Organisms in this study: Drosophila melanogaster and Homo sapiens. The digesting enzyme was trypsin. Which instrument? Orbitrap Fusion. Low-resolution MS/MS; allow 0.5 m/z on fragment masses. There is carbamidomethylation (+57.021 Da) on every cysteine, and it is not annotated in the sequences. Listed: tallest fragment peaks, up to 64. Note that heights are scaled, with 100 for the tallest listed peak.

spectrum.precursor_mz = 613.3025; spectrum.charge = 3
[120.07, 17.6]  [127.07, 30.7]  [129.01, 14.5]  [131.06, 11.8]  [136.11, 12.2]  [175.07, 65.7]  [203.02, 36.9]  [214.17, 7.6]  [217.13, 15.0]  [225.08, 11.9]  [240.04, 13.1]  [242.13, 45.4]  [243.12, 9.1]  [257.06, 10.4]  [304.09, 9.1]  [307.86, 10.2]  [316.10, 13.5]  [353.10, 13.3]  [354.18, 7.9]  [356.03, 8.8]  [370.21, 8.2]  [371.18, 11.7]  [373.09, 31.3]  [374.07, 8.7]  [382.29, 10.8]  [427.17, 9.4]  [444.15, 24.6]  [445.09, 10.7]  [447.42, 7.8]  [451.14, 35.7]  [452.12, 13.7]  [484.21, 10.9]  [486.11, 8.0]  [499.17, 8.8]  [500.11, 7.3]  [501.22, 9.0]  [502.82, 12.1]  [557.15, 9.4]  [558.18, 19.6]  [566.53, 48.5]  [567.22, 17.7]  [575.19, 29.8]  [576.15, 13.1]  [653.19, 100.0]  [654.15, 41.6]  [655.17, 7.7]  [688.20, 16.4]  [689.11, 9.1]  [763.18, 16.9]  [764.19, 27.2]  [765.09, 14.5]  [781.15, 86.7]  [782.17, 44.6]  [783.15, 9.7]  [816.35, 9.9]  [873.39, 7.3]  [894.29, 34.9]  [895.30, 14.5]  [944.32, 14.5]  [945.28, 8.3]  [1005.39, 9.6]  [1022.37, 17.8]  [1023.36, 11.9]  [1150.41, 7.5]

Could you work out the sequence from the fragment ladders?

With a charge of 3+, the precursor at m/z 613.3025 amounts to 1836.886 Da as a neutral molecule.

Series: y; read from: C-terminus; start: water plus a proton (19.018):
y1 175.07: +156.05 = R
y2 304.09: +129.02 = E
y3 451.14: +147.05 = F
y5 653.19: +202.05 = a gap, perhaps A + M, or D + S, or T + T
y6 781.15: +127.96 = K/Q
y7 894.29: +113.14 = L/I
y8 1022.37: +128.08 = K/Q
y9 1150.41: +128.04 = K/Q
Remaining mass between the last y ion and MH+: 687.48 = a gap, left open

b ladder (N-terminus first), start = proton (1.007):
b2 203.02: +202.01 = a gap, perhaps A + M, or D + S, or T + T
b3 316.10: +113.08 = L/I
b4 444.15: +128.05 = K/Q
b5 575.19: +131.04 = M
b6 688.20: +113.01 = L/I
b7 816.35: +128.15 = K/Q
b8 944.32: +127.97 = K/Q

These steps get as far as (202.01 Da)L(K/Q)ML(K/Q)(K/Q)L(K/Q)(202.05 Da)FER, leaving the gaps open. Any L could be I.

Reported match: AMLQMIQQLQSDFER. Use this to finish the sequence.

Gap 202.01 -> AM (202.078)
Gap 202.05 -> SD (202.059)
The peptide's calculated mass is 1836.886 Da.

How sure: 99%
Ions assigned: [(175.07, "y1"), (304.09, "y2"), (451.14, "y3"), (653.19, "y5"), (781.15, "y6"), (894.29, "y7"), (447.42, "y7(2+)"), (1022.37, "y8"), (1150.41, "y9"), (203.02, "b2"), (316.10, "b3"), (444.15, "b4"), (575.19, "b5"), (688.20, "b6"), (816.35, "b7"), (944.32, "b8"), (1005.39, "y8-NH3"), (502.82, "y8-H2O(2+)"), (427.17, "b4-NH3"), (557.15, "b5-H2O"), (558.18, "b5-NH3"), (120.07, "imm F"), (452.12, "y3 isotope"), (576.15, "b5 isotope"), (654.15, "y5 isotope"), (689.11, "b6 isotope"), (782.17, "y6 isotope"), (895.30, "y7 isotope"), (945.28, "b8 isotope"), (1023.36, "y8 isotope")]